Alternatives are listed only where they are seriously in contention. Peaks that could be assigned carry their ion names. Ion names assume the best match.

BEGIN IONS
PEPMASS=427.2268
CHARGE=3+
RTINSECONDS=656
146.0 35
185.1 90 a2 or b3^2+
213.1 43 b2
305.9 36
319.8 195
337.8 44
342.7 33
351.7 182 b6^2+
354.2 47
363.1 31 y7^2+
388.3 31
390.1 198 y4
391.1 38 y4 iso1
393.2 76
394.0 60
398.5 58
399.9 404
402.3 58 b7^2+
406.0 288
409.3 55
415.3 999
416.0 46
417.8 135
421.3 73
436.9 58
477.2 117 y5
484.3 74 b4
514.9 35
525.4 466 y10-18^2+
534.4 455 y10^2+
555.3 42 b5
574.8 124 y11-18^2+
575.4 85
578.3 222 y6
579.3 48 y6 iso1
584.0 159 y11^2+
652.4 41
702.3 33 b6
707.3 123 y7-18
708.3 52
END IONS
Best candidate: LVRDAM[Oxidation]TSGVSK
ID confidence: 0.99
Close rivals: n/a
Mods: oxidation on M6
Chemical formula: C52H94N16O19S
Error: -1.3 ppm
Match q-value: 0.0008
Measured neutral mass: 1278.659 Da
Residues the ladder does not order: R3-D4, G9-K12

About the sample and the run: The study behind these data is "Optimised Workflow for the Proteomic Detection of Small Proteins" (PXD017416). The specimen is from Bacillus subtilis subsp. subtilis str. 168. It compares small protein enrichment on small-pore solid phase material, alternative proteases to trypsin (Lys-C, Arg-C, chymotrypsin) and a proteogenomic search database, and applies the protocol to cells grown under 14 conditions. Proteins were proteolysed with trypsin. Ions fragmented via CID. Fragment m/z values are accurate only to about 0.5.